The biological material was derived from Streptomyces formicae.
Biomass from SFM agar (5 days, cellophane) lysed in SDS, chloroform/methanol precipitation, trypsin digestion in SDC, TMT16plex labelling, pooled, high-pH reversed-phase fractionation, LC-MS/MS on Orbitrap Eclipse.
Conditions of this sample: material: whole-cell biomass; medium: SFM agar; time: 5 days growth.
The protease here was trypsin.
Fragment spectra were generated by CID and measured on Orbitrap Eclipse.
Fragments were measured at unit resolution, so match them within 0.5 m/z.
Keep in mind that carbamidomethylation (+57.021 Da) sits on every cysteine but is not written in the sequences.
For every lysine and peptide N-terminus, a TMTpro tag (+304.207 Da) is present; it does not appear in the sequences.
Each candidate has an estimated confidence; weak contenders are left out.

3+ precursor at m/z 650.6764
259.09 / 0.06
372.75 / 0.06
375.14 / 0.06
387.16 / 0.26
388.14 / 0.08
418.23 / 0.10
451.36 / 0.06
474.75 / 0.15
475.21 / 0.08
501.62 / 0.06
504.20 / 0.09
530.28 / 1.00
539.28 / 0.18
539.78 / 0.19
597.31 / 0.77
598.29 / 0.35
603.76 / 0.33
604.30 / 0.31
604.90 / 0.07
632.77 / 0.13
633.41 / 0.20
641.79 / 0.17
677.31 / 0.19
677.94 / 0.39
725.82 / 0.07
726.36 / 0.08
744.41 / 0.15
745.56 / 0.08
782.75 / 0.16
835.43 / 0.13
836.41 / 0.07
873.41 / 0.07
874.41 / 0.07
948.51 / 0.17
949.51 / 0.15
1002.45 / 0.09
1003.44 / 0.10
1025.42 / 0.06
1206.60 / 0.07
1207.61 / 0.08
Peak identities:
mz,ion
387.16,y3 +PDR
597.31,y5 +PL
744.41,y6 +F
372.75,y6^2
873.41,y7 +E
1002.45,y8 +E
501.62,y8^2
418.23,b1 +I
835.43,b6
948.51,b7 +I
474.75,b7^2
539.78,b8^2 +E
1206.60,b9 +E
603.76,b9^2
677.31,b10^2 +F
725.82,b11^2 +P
782.75,b12^2 +L
530.28,b8-H2O^2
388.14,y3 M+1
598.29,y5 M+1
745.56,y6 M+1
836.41,b6 M+1
Proposed peptides: {"ISTDGGIEEFPLPDR": "99%"}
Molecular formula: C80[13C]7H137N19[15N]2O29 | Monoisotopic mass: 1949.0067 Da | Mass error: +0.4 ppm | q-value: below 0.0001 | Source protein: Virginiamycin B lyase (vgb, A0A291QNB1) | Location: 212-226 | Measured neutral mass: 1949.007 Da | Residues the ladder does not order: S2-G6, P13-R15